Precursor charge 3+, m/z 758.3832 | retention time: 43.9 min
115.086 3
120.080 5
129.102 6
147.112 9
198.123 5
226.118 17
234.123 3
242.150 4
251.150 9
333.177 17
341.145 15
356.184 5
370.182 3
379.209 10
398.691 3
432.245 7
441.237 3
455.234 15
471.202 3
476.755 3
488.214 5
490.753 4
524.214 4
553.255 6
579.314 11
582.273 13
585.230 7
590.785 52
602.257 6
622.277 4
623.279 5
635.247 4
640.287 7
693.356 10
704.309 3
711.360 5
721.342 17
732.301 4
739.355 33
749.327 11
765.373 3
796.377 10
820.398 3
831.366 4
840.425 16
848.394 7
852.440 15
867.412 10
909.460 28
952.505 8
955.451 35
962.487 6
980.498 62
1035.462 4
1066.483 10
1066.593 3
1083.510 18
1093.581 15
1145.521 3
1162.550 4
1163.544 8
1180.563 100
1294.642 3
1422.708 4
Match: IHQC[Propionamide]SVIGALPQDFNFVGEK
Conf.: 0.90
Next best: none in contention
Modified residues: propionamide on C4 | Elemental formula: C102H157N27O30S | Theoretical neutral mass: 2272.1310 Da | Error: -1.4 ppm | Bond coverage: 17 of 19 | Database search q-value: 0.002 | Measured neutral mass: 2272.128 Da | Order not fixed by the main ion series: I1-H2, G18-E19
Peaks accounted for: {"147.11": "y1", "333.18": "y3", "432.25": "y4", "579.31": "y5", "693.36": "y6", "840.43": "y7", "955.45": "y8", "1083.51": "y9", "1180.56": "y10", "590.79": "y10++", "711.36": "y13++", "251.15": "b2", "379.21": "b3", "553.26": "b4", "640.29": "b5", "739.36": "b6", "370.18": "b6++", "852.44": "b7", "909.46": "b8", "455.23": "b8++", "980.50": "b9", "490.75": "b9++", "1093.58": "b10", "129.10": "y1-H2O", "1066.48": "y9-NH3", "1162.55": "y10-H2O", "1163.54": "y10-NH3", "582.27": "y10-NH3++", "622.28": "b5-H2O", "721.34": "b6-H2O", "962.49": "b9-H2O", "952.51": "a9", "198.12": "PQ-CO internal", "226.12": "PQ internal", "242.15": "IGA internal", "341.15": "PQD internal", "488.21": "PQDF internal", "524.21": "DFNF internal", "602.26": "PQDFN internal", "749.33": "PQDFNF internal", "120.08": "F immonium"}

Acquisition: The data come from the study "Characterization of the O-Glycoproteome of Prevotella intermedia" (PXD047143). Sample species: Prevotella intermedia ATCC 25611 = DSM 20706. The protease used was trypsin. Spectra from Orbitrap Fusion Lumos.